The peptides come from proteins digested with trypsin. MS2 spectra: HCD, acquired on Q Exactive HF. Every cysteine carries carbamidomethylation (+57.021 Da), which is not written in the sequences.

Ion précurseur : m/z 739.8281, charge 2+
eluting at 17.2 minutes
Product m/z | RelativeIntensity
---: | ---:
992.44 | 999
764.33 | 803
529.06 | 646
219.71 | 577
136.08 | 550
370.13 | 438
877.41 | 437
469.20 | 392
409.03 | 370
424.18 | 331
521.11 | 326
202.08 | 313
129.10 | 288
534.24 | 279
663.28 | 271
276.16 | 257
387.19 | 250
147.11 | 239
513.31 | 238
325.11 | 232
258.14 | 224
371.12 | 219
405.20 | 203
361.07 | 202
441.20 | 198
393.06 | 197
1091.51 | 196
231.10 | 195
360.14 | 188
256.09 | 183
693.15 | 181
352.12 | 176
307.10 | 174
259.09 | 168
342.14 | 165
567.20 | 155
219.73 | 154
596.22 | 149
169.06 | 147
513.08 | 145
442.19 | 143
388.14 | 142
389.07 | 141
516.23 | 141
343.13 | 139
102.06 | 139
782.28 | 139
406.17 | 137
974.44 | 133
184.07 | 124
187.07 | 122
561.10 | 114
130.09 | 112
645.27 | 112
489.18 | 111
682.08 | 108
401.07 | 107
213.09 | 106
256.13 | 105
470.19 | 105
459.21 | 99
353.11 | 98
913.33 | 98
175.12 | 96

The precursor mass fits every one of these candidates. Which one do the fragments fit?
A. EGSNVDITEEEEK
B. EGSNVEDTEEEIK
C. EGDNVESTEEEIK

Choice A (EGSNVDITEEEEK). Ion types: b and y; matched: 10 for A, 5 for B and 2 for C.

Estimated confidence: secure, 99%
Fragment annotation:
- a1, 102.06
- y1-H2O, 129.10
- y1-NH3, 130.09
- y1, 147.11
- b2-H2O, 169.06
- int(SN-H2O), 184.07
- b2, 187.07
- int(SN), 202.08
- int(TE-H2O), 213.09
- int(TE), 231.10
- b3-H2O, 256.09
- y2-H2O, 258.14
- int(EE), 259.09
- y2, 276.16
- int(TEE), 360.14
- b4-H2O, 370.13
- b4-NH3, 371.12
- y3-H2O, 387.19
- y3, 405.20
- b5-H2O, 469.20
- int(TEEE), 489.18
- y4-H2O, 516.23
- y4, 534.24
- y5-H2O, 645.27
- y5, 663.28
- y6, 764.33
- y7, 877.41
- y8-H2O, 974.44
- y8, 992.44
- y9, 1091.51